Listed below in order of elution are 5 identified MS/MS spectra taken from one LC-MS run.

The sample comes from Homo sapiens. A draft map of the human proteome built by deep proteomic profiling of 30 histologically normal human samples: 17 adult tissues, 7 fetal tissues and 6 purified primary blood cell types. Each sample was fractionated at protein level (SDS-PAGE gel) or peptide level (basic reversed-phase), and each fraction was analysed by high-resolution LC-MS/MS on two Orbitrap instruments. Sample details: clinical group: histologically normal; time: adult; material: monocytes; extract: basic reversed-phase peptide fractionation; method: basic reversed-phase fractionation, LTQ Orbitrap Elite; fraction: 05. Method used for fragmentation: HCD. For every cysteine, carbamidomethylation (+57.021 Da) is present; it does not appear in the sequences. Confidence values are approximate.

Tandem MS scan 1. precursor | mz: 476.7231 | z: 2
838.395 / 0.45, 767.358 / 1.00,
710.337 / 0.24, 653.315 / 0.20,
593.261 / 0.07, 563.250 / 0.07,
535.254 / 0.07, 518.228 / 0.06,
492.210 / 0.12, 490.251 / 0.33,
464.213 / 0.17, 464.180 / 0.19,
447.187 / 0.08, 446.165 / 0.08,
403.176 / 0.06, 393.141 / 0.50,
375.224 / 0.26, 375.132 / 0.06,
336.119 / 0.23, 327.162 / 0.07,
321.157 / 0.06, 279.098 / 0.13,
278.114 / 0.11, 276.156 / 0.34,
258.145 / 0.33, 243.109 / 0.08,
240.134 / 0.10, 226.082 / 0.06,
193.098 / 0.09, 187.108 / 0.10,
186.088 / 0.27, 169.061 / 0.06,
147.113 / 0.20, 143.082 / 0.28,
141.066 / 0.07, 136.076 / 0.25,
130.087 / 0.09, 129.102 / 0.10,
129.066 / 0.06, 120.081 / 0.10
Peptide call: (+43.01)-AAGGYDVEK
Est. probability: 99%
Other possibilities: none
Share of listed intensity explained: 73%
Annotation:
838.395 / 0.45 <y8>, 767.358 / 1.00 <y7>,
710.337 / 0.24 <y6>, 653.315 / 0.20 <y5>,
593.261 / 0.07 <?>, 563.250 / 0.07 <?>,
535.254 / 0.07 <?>, 518.228 / 0.06 <?>,
492.210 / 0.12 <?>, 490.251 / 0.33 <y4>,
464.213 / 0.17 <?>, 464.180 / 0.19 <?>,
447.187 / 0.08 <?>, 446.165 / 0.08 <?>,
403.176 / 0.06 <?>, 393.141 / 0.50 <internal-GGYD>,
375.224 / 0.26 <y3>, 375.132 / 0.06 <?>,
336.119 / 0.23 <internal-GYD>, 327.162 / 0.07 <y5(2+)>,
321.157 / 0.06 <?>, 279.098 / 0.13 <internal-YD>,
278.114 / 0.11 <internal-GGY>, 276.156 / 0.34 <y2>,
258.145 / 0.33 <y2-H2O>, 243.109 / 0.08 <b3>,
240.134 / 0.10 <?>, 226.082 / 0.06 <?>,
193.098 / 0.09 <?>, 187.108 / 0.10 <?>,
186.088 / 0.27 <b2>, 169.061 / 0.06 <?>,
147.113 / 0.20 <y1>, 143.082 / 0.28 <?>,
141.066 / 0.07 <?>, 136.076 / 0.25 <imm Y>,
130.087 / 0.09 <y1-NH3>, 129.102 / 0.10 <y1-H2O>,
129.066 / 0.06 <internal-AG>, 120.081 / 0.10 <?>

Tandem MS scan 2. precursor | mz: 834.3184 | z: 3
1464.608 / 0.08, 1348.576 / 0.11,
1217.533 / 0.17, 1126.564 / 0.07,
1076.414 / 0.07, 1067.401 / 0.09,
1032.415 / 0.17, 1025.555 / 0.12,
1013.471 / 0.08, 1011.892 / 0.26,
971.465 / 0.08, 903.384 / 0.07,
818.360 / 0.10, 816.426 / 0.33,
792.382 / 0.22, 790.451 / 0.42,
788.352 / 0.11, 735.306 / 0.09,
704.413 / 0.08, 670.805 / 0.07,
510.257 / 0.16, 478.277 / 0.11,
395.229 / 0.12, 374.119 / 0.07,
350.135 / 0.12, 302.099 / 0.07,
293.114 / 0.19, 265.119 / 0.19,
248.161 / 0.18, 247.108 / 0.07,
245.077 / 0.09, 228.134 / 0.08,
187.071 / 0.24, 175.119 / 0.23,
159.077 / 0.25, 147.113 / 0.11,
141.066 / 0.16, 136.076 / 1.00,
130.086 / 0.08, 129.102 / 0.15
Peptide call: GEYEGDEEEDMGKEDYDDFTK
Est. probability: 99%
Other possibilities: none
Share of listed intensity explained: 62%
Annotation:
1464.608 / 0.08 <?>, 1348.576 / 0.11 <y11>,
1217.533 / 0.17 <y10>, 1126.564 / 0.07 <?>,
1076.414 / 0.07 <y18(2+)>, 1067.401 / 0.09 <y18-H2O(2+)>,
1032.415 / 0.17 <y8>, 1025.555 / 0.12 <?>,
1013.471 / 0.08 <?>, 1011.892 / 0.26 <y17(2+)>,
971.465 / 0.08 <?>, 903.384 / 0.07 <?>,
818.360 / 0.10 <?>, 816.426 / 0.33 <?>,
792.382 / 0.22 <?>, 790.451 / 0.42 <?>,
788.352 / 0.11 <y6>, 735.306 / 0.09 <?>,
704.413 / 0.08 <?>, 670.805 / 0.07 <?>,
510.257 / 0.16 <y4>, 478.277 / 0.11 <?>,
395.229 / 0.12 <y3>, 374.119 / 0.07 <internal-DEE>,
350.135 / 0.12 <b3>, 302.099 / 0.07 <internal-EGD>,
293.114 / 0.19 <internal-EY>, 265.119 / 0.19 <internal-EY-CO>,
248.161 / 0.18 <y2>, 247.108 / 0.07 <?>,
245.077 / 0.09 <internal-DE>, 228.134 / 0.08 <?>,
187.071 / 0.24 <b2>, 175.119 / 0.23 <?>,
159.077 / 0.25 <a2>, 147.113 / 0.11 <y1>,
141.066 / 0.16 <?>, 136.076 / 1.00 <imm Y>,
130.086 / 0.08 <y1-NH3>, 129.102 / 0.15 <y1-H2O>

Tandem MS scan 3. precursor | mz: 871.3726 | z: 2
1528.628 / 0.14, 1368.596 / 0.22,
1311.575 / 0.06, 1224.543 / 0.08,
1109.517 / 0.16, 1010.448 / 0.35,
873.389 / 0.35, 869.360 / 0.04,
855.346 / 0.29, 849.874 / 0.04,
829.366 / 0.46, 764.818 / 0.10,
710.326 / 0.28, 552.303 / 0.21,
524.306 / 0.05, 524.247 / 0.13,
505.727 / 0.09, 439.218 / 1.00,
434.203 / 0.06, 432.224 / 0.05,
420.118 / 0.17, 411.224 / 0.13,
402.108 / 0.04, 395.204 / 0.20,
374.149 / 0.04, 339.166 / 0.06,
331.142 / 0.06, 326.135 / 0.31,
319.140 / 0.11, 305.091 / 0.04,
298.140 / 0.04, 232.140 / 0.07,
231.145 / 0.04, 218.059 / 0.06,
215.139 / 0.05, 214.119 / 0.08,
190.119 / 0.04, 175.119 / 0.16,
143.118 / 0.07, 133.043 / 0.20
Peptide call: (+43.01)-GICGSDVHYWEYGR
Est. probability: 99%
Other possibilities: none
Share of listed intensity explained: 50%
Annotation:
1528.628 / 0.14 <y12>, 1368.596 / 0.22 <y11>,
1311.575 / 0.06 <y10>, 1224.543 / 0.08 <y9>,
1109.517 / 0.16 <y8>, 1010.448 / 0.35 <y7>,
873.389 / 0.35 <y6>, 869.360 / 0.04 <b8>,
855.346 / 0.29 <?>, 849.874 / 0.04 <?>,
829.366 / 0.46 <?>, 764.818 / 0.10 <y12(2+)>,
710.326 / 0.28 <y5>, 552.303 / 0.21 <?>,
524.306 / 0.05 <?>, 524.247 / 0.13 <y4>,
505.727 / 0.09 <y7(2+)>, 439.218 / 1.00 <?>,
434.203 / 0.06 <?>, 432.224 / 0.05 <?>,
420.118 / 0.17 <internal-CGSD>, 411.224 / 0.13 <?>,
402.108 / 0.04 <?>, 395.204 / 0.20 <y3>,
374.149 / 0.04 <b3>, 339.166 / 0.06 <?>,
331.142 / 0.06 <internal-ICG>, 326.135 / 0.31 <?>,
319.140 / 0.11 <?>, 305.091 / 0.04 <internal-CGS>,
298.140 / 0.04 <?>, 232.140 / 0.07 <y2>,
231.145 / 0.04 <?>, 218.059 / 0.06 <internal-CG>,
215.139 / 0.05 <?>, 214.119 / 0.08 <b2>,
190.119 / 0.04 <?>, 175.119 / 0.16 <y1>,
143.118 / 0.07 <?>, 133.043 / 0.20 <imm C(cam)>

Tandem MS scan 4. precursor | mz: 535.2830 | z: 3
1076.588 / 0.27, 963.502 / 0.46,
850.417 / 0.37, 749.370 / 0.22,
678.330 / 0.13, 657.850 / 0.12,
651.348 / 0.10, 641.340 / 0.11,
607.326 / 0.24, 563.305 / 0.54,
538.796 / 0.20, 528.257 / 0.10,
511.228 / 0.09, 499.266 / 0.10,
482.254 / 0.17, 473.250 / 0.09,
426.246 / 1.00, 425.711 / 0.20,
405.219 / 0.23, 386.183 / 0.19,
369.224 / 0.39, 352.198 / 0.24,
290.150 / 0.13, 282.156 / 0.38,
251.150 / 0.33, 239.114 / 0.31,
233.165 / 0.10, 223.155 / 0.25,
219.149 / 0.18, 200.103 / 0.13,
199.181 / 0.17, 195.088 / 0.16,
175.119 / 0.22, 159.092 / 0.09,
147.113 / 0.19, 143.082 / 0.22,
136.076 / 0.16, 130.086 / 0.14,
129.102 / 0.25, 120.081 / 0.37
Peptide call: (+43.01)-VFTHLLTADHGPPR
Est. probability: 99%
Other possibilities: none
Share of listed intensity explained: 83%
Annotation:
1076.588 / 0.27 <y10>, 963.502 / 0.46 <y9>,
850.417 / 0.37 <y8>, 749.370 / 0.22 <y7>,
678.330 / 0.13 <y6>, 657.850 / 0.12 <y12(2+)>,
651.348 / 0.10 <?>, 641.340 / 0.11 <b5>,
607.326 / 0.24 <y11(2+)>, 563.305 / 0.54 <y5>,
538.796 / 0.20 <y10(2+)>, 528.257 / 0.10 <b4>,
511.228 / 0.09 <?>, 499.266 / 0.10 <internal-FTHL>,
482.254 / 0.17 <y9(2+)>, 473.250 / 0.09 <y9-H2O(2+)>,
426.246 / 1.00 <y4>, 425.711 / 0.20 <y8(2+)>,
405.219 / 0.23 <y11(3+)>, 386.183 / 0.19 <internal-FTH>,
369.224 / 0.39 <y3>, 352.198 / 0.24 <y3-NH3>,
290.150 / 0.13 <b2>, 282.156 / 0.38 <y5(2+)>,
251.150 / 0.33 <internal-HL>, 239.114 / 0.31 <internal-TH>,
233.165 / 0.10 <?>, 223.155 / 0.25 <internal-HL-CO>,
219.149 / 0.18 <?>, 200.103 / 0.13 <?>,
199.181 / 0.17 <?>, 195.088 / 0.16 <internal-HG>,
175.119 / 0.22 <y1>, 159.092 / 0.09 <?>,
147.113 / 0.19 <?>, 143.082 / 0.22 <b1>,
136.076 / 0.16 <?>, 130.086 / 0.14 <?>,
129.102 / 0.25 <?>, 120.081 / 0.37 <imm F>

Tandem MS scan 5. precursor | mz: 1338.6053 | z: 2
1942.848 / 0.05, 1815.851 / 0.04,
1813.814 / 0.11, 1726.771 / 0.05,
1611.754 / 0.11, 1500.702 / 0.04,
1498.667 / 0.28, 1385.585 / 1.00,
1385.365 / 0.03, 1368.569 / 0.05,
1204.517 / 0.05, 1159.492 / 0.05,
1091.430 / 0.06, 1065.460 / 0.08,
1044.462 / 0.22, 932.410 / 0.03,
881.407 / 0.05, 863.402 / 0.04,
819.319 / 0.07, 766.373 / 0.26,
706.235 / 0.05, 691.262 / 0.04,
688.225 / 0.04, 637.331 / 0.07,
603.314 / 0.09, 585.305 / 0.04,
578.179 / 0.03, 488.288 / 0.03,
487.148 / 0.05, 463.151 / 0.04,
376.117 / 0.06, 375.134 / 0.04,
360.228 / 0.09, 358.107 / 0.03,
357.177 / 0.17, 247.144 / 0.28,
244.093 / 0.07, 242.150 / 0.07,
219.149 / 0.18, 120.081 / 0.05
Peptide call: FVLQDMESDIIPEDYDERGELY
Est. probability: 99%
Other possibilities: none
Share of listed intensity explained: 89%
Annotation:
1942.848 / 0.05 <y16>, 1815.851 / 0.04 <?>,
1813.814 / 0.11 <y15>, 1726.771 / 0.05 <y14>,
1611.754 / 0.11 <y13>, 1500.702 / 0.04 <b13-NH3>,
1498.667 / 0.28 <y12>, 1385.585 / 1.00 <y11>,
1385.365 / 0.03 <?>, 1368.569 / 0.05 <y11-NH3>,
1204.517 / 0.05 <?>, 1159.492 / 0.05 <y9>,
1091.430 / 0.06 <?>, 1065.460 / 0.08 <b9>,
1044.462 / 0.22 <y8>, 932.410 / 0.03 <b8-H2O>,
881.407 / 0.05 <y7>, 863.402 / 0.04 <b7>,
819.319 / 0.07 <?>, 766.373 / 0.26 <y6>,
706.235 / 0.05 <?>, 691.262 / 0.04 <?>,
688.225 / 0.04 <?>, 637.331 / 0.07 <y5>,
603.314 / 0.09 <b5>, 585.305 / 0.04 <b5-H2O>,
578.179 / 0.03 <?>, 488.288 / 0.03 <b4>,
487.148 / 0.05 <?>, 463.151 / 0.04 <internal-DMES>,
376.117 / 0.06 <internal-DME>, 375.134 / 0.04 <internal-QDM>,
360.228 / 0.09 <b3>, 358.107 / 0.03 <internal-DME-H2O>,
357.177 / 0.17 <internal-LQD>, 247.144 / 0.28 <b2>,
244.093 / 0.07 <internal-QD>, 242.150 / 0.07 <internal-LQ>,
219.149 / 0.18 <a2>, 120.081 / 0.05 <imm F>